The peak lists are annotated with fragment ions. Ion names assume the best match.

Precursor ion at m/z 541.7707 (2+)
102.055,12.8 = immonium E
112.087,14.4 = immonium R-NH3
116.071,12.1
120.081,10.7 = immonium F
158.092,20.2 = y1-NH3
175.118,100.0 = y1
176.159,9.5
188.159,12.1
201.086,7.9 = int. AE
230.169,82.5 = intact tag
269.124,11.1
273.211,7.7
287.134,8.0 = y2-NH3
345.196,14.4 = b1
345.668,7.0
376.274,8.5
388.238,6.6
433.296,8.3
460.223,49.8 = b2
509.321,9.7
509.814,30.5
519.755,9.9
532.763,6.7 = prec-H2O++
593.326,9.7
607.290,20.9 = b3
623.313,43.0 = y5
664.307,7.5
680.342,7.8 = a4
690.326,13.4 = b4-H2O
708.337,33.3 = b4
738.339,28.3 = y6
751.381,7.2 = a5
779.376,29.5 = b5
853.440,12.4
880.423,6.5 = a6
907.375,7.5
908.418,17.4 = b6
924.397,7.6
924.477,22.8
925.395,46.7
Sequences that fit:
1. [+229.1629]-DDFTAER, 0.99
Mods: a TMT 6/10/11-plex tag on the N-terminus
Matched intensity: 68%
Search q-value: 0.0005
Organism: Nematostella vectensis

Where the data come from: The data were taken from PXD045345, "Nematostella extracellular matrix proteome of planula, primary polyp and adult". Sample source (organism): Nematostella vectensis. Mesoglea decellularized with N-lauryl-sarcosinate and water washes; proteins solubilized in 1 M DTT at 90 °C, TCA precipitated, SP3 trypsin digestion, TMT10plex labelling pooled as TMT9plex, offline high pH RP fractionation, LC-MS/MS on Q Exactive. Conditions of this sample: material: decellularized mesoglea (extracellular matrix). Proteins were digested with trypsin. Instrument: Q Exactive.